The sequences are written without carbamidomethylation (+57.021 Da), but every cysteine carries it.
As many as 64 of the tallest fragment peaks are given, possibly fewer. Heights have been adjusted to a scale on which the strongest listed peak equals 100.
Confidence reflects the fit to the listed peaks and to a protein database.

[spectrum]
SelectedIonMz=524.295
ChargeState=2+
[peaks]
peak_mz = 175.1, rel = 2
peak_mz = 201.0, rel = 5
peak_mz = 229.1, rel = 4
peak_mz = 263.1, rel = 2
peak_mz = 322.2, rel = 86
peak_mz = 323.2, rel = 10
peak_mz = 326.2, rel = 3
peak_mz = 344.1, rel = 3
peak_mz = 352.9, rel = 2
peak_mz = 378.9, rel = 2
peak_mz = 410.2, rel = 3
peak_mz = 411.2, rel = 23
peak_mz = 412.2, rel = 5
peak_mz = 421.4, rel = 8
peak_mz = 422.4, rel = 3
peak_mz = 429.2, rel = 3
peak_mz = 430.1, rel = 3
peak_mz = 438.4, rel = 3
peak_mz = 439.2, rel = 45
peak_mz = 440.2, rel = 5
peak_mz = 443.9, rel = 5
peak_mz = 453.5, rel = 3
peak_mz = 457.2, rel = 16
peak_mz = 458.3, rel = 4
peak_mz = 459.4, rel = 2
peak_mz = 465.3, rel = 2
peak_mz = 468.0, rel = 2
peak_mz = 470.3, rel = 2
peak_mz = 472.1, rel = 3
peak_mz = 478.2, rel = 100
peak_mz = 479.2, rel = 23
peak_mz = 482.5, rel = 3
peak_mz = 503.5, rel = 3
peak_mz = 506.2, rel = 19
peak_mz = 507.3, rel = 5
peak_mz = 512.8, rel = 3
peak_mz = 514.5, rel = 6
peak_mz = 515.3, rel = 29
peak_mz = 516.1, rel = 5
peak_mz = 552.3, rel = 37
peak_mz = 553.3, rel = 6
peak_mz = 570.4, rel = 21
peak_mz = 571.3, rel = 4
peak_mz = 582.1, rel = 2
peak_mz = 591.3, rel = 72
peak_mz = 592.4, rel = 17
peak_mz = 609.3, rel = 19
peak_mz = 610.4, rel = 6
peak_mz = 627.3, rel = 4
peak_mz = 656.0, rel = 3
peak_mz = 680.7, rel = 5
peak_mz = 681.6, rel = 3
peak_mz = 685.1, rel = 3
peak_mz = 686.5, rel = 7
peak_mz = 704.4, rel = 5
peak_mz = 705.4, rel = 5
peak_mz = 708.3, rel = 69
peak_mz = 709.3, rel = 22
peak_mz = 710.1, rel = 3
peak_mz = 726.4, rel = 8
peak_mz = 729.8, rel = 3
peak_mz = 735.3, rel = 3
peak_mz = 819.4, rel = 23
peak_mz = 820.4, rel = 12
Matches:
1) EVDILGVFR (0.99)
Mods: none
Chemical formula: C48H78N12O14
Calculated mass: 1046.5760 Da
Share of listed intensity explained: 79%
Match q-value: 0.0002
Protein match: Enoyl reductase (ER) domain-containing protein (KP509_12G095400, A0A8T2TLK0)
Position in protein: 341-349
Species: Ceratopteris richardii
Neutral mass: 1046.575 Da
Residues the ladder does not order: E1-V2
Fragment ions: y1 at 175.1; a2 at 201.0; b2 at 229.1; y2 at 322.2; b3-H2O at 326.2; b3 at 344.1; b4-H2O at 439.2; b4-H2O+i at 440.2; b4 at 457.2; b4+i at 458.3; y4 at 478.2; y4+i at 479.2; precursor-H2O²⁺ at 515.3; b5-H2O at 552.3; b5-H2O+i at 553.3; b5 at 570.4; b5+i at 571.3; y5 at 591.3; y5+i at 592.4; b6-H2O at 609.3; b6-H2O+i at 610.4; b6 at 627.3; y6 at 704.4; b7-H2O at 708.3; b7-H2O+i at 709.3; b7 at 726.4; y7 at 819.4; y7+i at 820.4

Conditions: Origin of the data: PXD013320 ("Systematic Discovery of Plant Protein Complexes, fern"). The material is from Ceratopteris richardii. Sample conditions: run type: fraction series; material: frond extract; extract: native extract, size exclusion chromatography. Enzymatic digestion was performed using trypsin. The instrument in this experiment was Orbitrap Fusion. Fragments were measured at unit resolution, so match them within 0.5 m/z.